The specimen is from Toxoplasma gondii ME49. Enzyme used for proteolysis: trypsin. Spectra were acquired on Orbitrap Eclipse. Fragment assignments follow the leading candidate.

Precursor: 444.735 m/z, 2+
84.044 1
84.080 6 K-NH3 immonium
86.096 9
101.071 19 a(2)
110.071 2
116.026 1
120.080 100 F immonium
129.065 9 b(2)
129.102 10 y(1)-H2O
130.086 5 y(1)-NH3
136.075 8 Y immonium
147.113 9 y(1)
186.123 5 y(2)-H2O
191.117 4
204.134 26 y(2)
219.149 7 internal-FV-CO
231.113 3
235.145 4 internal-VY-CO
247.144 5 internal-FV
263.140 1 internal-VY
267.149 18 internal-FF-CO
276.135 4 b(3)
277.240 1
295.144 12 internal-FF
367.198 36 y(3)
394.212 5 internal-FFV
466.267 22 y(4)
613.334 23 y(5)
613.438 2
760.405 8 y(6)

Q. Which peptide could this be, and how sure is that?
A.
- GAFFVYGK, 0.99

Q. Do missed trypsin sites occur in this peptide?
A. No, none.

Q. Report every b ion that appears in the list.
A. b2 and b3.